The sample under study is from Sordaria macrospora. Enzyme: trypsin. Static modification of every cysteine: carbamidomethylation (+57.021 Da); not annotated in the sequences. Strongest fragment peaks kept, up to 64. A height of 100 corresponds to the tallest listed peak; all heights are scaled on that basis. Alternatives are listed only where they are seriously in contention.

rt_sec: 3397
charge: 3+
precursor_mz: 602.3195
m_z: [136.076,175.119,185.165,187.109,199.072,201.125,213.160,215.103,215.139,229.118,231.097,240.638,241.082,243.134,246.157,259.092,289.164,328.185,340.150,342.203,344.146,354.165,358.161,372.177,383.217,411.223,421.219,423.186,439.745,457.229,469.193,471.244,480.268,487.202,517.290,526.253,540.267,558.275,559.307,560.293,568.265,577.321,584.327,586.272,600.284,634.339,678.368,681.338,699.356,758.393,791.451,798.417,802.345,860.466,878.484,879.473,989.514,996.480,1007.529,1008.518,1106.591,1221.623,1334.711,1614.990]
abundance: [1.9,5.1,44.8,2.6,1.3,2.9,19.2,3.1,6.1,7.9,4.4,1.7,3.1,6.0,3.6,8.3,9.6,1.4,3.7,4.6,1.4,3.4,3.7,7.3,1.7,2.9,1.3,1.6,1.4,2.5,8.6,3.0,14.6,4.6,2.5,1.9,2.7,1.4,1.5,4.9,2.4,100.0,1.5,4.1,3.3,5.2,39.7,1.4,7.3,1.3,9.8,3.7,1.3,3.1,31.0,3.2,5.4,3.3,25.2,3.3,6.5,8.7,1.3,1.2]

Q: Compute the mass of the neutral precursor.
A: From (m/z − 1.00728) × 3 we get 1803.937 Da.

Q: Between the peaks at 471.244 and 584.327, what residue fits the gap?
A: The spacing comes out at 113.083. That corresponds to leucine or isoleucine (L/I), residue mass 113.084.

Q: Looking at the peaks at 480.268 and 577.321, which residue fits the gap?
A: Observed 97.053, residue mass 97.053, matched to proline (P).

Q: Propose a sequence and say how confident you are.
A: VLEELDVESLTPPHAR
Conf.: 99%

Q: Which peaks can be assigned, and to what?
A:
- 175.119: y1
- 185.165: a2
- 187.109: int. DV-28
- 201.125: int. SL
- 213.160: b2
- 215.103: int. DV
- 215.139: int. LT
- 229.118: int. LD
- 231.097: int. EE-28
- 240.638: y4(2+)
- 241.082: int. EE-18
- 243.134: int. LE
- 246.157: y2
- 259.092: int. EE
- 289.164: y5(2+)
- 328.185: int. LDV
- 340.150: int. ELD-18
- 342.203: b3
- 344.146: int. DVE
- 354.165: int. LEE-18
- 358.161: int. ELD
- 372.177: int. LEE
- 383.217: y3
- 439.745: y8(2+)
- 457.229: int. ELDV
- 471.244: b4
- 480.268: y4
- 487.202: int. EELD
- 560.293: y5-17
- 577.321: y5
- 584.327: b5
- 678.368: y6
- 699.356: b6
- 791.451: y7
- 798.417: b7
- 860.466: y8-18
- 878.484: y8
- 989.514: y9-18
- 996.480: b9-18
- 1007.529: y9
- 1106.591: y10
- 1221.623: y11
- 1334.711: y12

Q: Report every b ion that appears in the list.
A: b2, b3, b4, b5, b6 and b7.

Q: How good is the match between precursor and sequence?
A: The m/z should be 602.3195 in theory, so the error is 0.0 ppm.

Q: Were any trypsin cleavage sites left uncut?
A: Missed sites: 0.